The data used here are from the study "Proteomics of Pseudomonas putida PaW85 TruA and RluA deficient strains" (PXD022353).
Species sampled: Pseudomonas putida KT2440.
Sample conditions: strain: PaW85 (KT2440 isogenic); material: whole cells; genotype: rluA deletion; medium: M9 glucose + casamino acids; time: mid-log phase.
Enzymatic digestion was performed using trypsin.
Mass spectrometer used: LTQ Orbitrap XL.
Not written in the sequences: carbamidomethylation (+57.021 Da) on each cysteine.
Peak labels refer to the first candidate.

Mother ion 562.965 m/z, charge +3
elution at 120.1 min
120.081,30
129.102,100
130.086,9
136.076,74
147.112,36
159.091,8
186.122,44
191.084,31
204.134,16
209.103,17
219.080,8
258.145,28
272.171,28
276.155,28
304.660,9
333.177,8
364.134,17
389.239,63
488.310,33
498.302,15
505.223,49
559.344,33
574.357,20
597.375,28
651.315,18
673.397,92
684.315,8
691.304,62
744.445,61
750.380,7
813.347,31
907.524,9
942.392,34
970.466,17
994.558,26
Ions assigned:
* 147.11 = y1
* 204.13 = y2
* 333.18 = y3
* 505.22 = y5
* 691.30 = y6
* 186.12 = b2
* 498.30 = b5
* 597.38 = b6
* 129.10 = y1-H2O
* 130.09 = y1-NH3
* 272.17 = a3
* 159.09 = immonium W
Sequence: GKNVVVLGTQWGDEGK (confidence 0.99)
Modifications: none; Chemical formula: C74H119N21O24; Intensity explained: 37%; Cleavages seen: 8 of 15; Protein's organism: Pseudomonas putida